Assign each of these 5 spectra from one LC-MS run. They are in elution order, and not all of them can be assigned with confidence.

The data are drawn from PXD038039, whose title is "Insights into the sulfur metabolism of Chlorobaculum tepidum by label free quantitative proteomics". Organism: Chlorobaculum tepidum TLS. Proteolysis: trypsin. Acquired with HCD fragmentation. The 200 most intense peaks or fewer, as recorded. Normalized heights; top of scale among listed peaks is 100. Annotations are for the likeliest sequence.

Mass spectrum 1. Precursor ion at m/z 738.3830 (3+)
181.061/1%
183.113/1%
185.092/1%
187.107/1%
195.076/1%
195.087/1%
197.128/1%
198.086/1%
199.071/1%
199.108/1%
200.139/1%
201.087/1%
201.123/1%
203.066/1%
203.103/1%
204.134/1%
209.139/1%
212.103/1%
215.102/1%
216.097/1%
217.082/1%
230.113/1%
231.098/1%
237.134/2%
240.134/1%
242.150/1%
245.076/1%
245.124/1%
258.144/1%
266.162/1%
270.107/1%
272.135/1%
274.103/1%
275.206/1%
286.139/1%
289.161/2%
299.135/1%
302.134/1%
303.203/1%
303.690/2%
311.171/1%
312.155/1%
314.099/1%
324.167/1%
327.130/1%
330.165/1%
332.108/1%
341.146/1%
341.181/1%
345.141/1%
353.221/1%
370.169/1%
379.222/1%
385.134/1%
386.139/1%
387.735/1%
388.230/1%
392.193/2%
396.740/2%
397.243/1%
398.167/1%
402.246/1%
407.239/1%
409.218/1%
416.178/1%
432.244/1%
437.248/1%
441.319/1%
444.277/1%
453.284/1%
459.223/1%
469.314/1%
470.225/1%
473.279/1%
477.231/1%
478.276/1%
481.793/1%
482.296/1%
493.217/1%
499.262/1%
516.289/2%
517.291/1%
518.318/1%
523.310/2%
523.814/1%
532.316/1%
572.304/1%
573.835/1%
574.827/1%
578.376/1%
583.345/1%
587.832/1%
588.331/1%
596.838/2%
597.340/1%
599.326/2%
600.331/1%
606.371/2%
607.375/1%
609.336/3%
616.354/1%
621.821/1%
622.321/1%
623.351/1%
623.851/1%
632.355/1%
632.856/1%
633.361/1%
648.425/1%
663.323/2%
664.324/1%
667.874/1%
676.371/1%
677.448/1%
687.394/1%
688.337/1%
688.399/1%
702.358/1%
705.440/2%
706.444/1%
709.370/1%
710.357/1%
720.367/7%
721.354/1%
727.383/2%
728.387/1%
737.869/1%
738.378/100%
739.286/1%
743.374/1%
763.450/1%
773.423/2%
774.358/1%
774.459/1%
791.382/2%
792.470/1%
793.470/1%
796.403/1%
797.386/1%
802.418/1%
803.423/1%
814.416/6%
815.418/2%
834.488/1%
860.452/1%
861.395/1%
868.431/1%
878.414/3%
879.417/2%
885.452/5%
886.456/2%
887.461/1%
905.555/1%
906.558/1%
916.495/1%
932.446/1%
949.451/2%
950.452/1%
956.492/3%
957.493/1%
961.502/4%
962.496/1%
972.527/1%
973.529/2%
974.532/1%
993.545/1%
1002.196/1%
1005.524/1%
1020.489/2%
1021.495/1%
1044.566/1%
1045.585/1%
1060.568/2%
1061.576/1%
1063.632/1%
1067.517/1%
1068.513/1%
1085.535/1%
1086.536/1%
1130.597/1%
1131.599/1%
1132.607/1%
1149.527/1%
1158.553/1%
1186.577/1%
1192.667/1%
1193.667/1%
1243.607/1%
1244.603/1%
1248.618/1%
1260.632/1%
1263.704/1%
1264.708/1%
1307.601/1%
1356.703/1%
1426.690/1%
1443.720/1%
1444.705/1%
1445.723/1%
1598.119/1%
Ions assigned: b2-NH3 at 183.113, b2 at 200.139, int(AAS-H2O) at 212.103, int(AAS) at 230.113, b3-NH3 at 240.134, int(AGL) at 242.150, int(SLG) at 258.144, y2-NH3 at 272.135, y2 at 289.161, int(TEA) at 302.134, b6^2+ at 303.690, int(HVS) at 324.167, b7^2+ at 353.221, b8-H2O^2+ at 387.735, b8-NH3^2+ at 388.230, b8^2+ at 396.740, b8^2+ 13C at 397.243, y3 at 402.246, int(GLVH) at 407.239, int(HVSL) at 437.248, a5 at 441.319, b9-H2O^2+ at 444.277, b9^2+ at 453.284, b5 at 469.314, b10-NH3^2+ at 473.279, b10^2+ at 481.793, b10^2+ 13C at 482.296, y4-NH3 at 499.262, y4 at 516.289, y4 13C at 517.291, b11-H2O^2+ at 523.310, b11-H2O^2+ 13C at 523.814, b11^2+ at 532.316, a6 at 578.376, b12-H2O^2+ at 587.832, b12-H2O^2+ 13C at 588.331, b12^2+ at 596.838, b12^2+ 13C at 597.340, y5-CH4SO at 599.326, y5-CH4SO 13C at 600.331, b6 at 606.371, b6 13C at 607.375, b13-H2O^2+ at 623.351, b13-H2O^2+ 13C at 623.851, b13^2+ at 632.355, b13^2+ 13C at 632.856, b13^2+ 13C2 at 633.361, y5 at 663.323, y5 13C at 664.324, b14^2+ at 667.874, a7 at 677.448, b7 at 705.440, b7 13C at 706.444, y6-CH4SO at 727.383, y6-CH4SO 13C at 728.387, y6-NH3 at 774.358, b8-H2O at 774.459, y6 at 791.382, b8 at 792.470, b8 13C at 793.470, y7-CH4SO at 814.416, y7-CH4SO 13C at 815.418, y7-NH3 at 861.395, y7 at 878.414, y7 13C at 879.417, y8-CH4SO at 885.452, y8-CH4SO 13C at 886.456, y8-CH4SO 13C2 at 887.461, b9 at 905.555, b9 13C at 906.558, y8 at 949.451, y8 13C at 950.452, y9-CH4SO at 956.492, y9-CH4SO 13C at 957.493, y9 at 1020.489, y9 13C at 1021.495, b11 at 1063.632, y10-CH4SO at 1085.535, y10-CH4SO 13C at 1086.536, y10 at 1149.527, y11-CH4SO at 1186.577, b12 at 1192.667, b12 13C at 1193.667, y12-CH4SO at 1243.607, y12-CH4SO 13C at 1244.603, b13 at 1263.704, b13 13C at 1264.708, y12 at 1307.601, y14-CH4SO at 1443.720
Top hit: KAGLVHVSLGTEAASQM[+15.9949]NLNR as its M+1 isotope
Probability correct: 0.90
Lower-ranked matches: none close

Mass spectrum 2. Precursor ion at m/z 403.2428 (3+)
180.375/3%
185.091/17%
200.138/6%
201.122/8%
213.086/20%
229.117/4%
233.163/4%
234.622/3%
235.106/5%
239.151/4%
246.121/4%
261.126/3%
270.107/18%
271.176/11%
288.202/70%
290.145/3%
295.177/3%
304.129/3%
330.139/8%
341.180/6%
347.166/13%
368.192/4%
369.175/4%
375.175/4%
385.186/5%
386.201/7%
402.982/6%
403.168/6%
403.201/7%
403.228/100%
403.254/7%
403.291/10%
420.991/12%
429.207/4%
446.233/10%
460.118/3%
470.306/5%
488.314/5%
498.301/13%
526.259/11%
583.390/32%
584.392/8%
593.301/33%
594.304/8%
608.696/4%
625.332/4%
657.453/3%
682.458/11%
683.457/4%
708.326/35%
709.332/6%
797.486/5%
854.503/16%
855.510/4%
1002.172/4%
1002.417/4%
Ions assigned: b3-H2O at 239.151, int(PGD) at 270.107, y2-NH3 at 271.176, y2 at 288.202, int(PGDV) at 369.175, y4 at 470.306, b6 at 526.259, y5 at 583.390, y5 13C at 584.392, b7 at 625.332, y6 at 682.458, y6 13C at 683.457, y7 at 797.486, y8 at 854.503, y8 13C at 855.510
Top hit: GAKPGDVLS[-18.0106]ILR
Probability correct: 0.80
Lower-ranked matches: other (0.20)

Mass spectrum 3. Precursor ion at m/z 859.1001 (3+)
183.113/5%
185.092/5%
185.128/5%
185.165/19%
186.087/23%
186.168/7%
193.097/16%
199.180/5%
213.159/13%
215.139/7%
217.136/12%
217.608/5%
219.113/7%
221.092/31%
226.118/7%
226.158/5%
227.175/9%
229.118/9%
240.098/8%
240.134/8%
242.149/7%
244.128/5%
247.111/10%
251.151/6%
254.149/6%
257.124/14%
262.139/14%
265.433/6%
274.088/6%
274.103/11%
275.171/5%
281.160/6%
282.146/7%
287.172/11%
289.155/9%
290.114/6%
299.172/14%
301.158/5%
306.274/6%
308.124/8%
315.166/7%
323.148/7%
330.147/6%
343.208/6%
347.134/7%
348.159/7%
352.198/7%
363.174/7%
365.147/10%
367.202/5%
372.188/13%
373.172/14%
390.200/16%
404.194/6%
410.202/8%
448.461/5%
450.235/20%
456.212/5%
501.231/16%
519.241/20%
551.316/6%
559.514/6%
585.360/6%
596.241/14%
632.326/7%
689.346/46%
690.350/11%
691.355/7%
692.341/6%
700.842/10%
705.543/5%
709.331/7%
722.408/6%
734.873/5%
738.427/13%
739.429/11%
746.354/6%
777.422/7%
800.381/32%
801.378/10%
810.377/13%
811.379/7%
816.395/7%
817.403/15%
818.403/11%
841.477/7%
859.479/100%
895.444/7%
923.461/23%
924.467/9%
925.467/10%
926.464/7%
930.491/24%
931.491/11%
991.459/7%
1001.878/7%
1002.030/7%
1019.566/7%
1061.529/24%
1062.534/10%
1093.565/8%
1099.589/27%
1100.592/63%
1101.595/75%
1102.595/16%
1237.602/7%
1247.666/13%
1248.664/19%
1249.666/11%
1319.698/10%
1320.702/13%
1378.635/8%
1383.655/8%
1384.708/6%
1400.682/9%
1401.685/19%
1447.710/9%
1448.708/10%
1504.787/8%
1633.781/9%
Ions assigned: a2 at 193.097, b2 at 221.092, y2-H2O at 244.128, y2 at 262.139, int(TGD) at 274.103, b3-H2O at 290.114, int(LQG) at 299.172, b3 at 308.124, int(GSGI) at 315.166, int(HGQ) at 323.148, b4-H2O at 347.134, int(TLH) at 352.198, b4 at 365.147, y3-H2O at 372.188, y3-NH3 at 373.172, y3 at 390.200, y4-H2O at 501.231, y4 at 519.241, y5 at 632.326, y6 at 689.346, y6 13C at 690.350, y6 13C2 at 691.355, b14^2+ at 700.842, y7-NH3 at 800.381, y7-NH3 13C at 801.378, y7 at 817.403, y7 13C at 818.403, y8 at 930.491, y8 13C at 931.491, y9 at 1061.529, y9 13C at 1062.534, b14-NH3 at 1383.655, b14 at 1400.682, b14 13C at 1401.685, y13 at 1447.710, y13 13C at 1448.708
Top hit: YGSGIITLHGQTGDIMLQGIEQDK as its M+1 isotope
Probability correct: 0.99
Lower-ranked matches: none close

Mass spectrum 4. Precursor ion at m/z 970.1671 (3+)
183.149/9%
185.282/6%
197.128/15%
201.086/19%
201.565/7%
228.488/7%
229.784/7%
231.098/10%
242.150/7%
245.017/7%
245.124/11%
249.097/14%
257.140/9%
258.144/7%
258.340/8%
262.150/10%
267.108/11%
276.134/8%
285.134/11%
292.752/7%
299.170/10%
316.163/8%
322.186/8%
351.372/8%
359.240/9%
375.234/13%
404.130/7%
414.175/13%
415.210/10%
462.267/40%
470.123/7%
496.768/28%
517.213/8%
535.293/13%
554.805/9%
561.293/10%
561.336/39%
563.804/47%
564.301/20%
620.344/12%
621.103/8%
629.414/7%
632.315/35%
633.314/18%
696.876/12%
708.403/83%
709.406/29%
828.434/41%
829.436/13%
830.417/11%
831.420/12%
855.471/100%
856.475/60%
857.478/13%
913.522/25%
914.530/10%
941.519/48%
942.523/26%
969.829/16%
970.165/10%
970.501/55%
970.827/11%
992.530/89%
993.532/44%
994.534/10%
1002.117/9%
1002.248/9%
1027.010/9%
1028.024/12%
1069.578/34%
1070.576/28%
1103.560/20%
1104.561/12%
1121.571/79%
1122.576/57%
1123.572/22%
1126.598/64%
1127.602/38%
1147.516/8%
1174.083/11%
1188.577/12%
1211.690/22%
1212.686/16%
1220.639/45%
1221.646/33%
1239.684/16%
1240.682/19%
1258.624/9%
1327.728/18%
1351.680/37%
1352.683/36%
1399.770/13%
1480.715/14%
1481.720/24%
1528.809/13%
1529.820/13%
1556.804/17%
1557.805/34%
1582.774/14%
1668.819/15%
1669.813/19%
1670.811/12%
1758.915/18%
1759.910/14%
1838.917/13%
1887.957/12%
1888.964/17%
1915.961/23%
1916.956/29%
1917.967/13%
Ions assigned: int(PV) at 197.128, b2 at 201.086, int(TE) at 231.098, int(IQ) at 242.150, y2-NH3 at 245.124, int(EH-H2O) at 249.097, int(HF-CO) at 257.140, int(GLS) at 258.144, y2 at 262.150, int(EH) at 267.108, int(FQ) at 276.134, int(HF) at 285.134, int(IQG) at 299.170, y3 at 375.234, int(EHF) at 414.175, y4 at 462.267, y8^2+ at 496.768, b9^2+ at 535.293, y9^2+ at 561.293, y5 at 561.336, b10^2+ at 563.804, b10^2+ 13C at 564.301, b11^2+ at 620.344, b5 at 632.315, b5 13C at 633.314, y6 at 708.403, y6 13C at 709.406, b7 at 828.434, b7 13C at 829.436, y7 at 855.471, y7 13C at 856.475, y7 13C2 at 857.478, a8 at 913.522, a8 13C at 914.530, b8 at 941.519, b8 13C at 942.523, p^3+ at 969.829, p^3+ 13C at 970.165, y8 at 992.530, y8 13C at 993.532, y8 13C2 at 994.534, b18^2+ at 1027.010, b9 at 1069.578, b9 13C at 1070.576, y9-H2O at 1103.560, y9-H2O 13C at 1104.561, y9 at 1121.571, y9 13C at 1122.576, y9 13C2 at 1123.572, b10 at 1126.598, b10 13C at 1127.602, b20^2+ at 1174.083, a11 at 1211.690, a11 13C at 1212.686, y10 at 1220.639, y10 13C at 1221.646, b11 at 1239.684, b11 13C at 1240.682, b22-NH3^2+ at 1258.624, y11 at 1351.680, y11 13C at 1352.683, y12 at 1480.715, y12 13C at 1481.720, a14 at 1528.809, a14 13C at 1529.820, b14 at 1556.804, b14 13C at 1557.805, y16 at 1838.917, a17 at 1887.957, a17 13C at 1888.964, b17 at 1915.961, b17 13C at 1916.956, b17 13C2 at 1917.967
Top hit: AEFQRPVIQGLSTEMVEHFFVSLSR as its M+1 isotope
Probability correct: 0.99
Lower-ranked matches: none close

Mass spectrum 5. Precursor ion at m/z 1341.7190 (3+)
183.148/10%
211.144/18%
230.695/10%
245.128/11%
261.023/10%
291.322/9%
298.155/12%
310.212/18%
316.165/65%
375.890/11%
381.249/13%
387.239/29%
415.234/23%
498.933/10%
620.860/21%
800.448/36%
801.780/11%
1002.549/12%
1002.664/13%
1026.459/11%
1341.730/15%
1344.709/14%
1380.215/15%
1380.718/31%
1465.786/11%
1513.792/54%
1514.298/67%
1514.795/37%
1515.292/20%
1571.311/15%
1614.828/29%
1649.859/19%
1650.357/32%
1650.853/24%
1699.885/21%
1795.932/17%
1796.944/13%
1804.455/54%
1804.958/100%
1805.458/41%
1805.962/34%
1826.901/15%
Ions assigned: int(PL-CO) at 183.148, int(PL) at 211.144, int(PF) at 245.128, b3-H2O at 298.155, int(VPL) at 310.212, b3 at 316.165, int(PLVA) at 381.249, a4 at 387.239, b4 at 415.234, y10^2+ at 620.860, y6 at 800.448, y25^2+ at 1344.709, y26^2+ at 1380.215, y26^2+ 13C at 1380.718, y29^2+ at 1513.792, y29^2+ 13C at 1514.298, y29^2+ 13C2 at 1514.795, y29^2+ 13C3 at 1515.292, y32^2+ at 1649.859, y32^2+ 13C at 1650.357, y32^2+ 13C2 at 1650.853, y35-NH3^2+ at 1795.932, y35^2+ at 1804.455, y35^2+ 13C at 1804.958, y35^2+ 13C2 at 1805.458, y35^2+ 13C3 at 1805.962
Top hit: APFVPLVASNPAVASVVTPESLAAGSAYDLVLDLQNNRR as its M+1 isotope
Probability correct: 0.55
Lower-ranked matches: other (0.45)